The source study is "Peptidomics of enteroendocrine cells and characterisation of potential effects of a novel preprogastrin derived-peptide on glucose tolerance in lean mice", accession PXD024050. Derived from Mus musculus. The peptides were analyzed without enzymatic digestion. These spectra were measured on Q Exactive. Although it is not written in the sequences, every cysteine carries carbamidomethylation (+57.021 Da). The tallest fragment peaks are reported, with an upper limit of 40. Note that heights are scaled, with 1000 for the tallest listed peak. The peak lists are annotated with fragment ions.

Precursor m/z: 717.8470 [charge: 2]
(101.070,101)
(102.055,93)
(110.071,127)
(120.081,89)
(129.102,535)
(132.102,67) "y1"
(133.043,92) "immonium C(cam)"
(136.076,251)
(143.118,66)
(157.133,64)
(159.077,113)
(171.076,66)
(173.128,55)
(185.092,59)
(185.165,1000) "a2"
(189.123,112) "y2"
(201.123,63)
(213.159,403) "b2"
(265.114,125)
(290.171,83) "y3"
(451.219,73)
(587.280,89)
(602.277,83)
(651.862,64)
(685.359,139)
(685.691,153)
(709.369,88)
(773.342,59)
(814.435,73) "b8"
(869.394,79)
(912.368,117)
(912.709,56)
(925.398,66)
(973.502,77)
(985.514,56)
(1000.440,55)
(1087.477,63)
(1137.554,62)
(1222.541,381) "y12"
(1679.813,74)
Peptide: VISGDKVDGNCTGL
Match probability: 75%
Competing matches: VISGDKVDGNCTGI - 15%
The I/L forms fit the peaks equally well.
Measured neutral mass: 1433.679 Da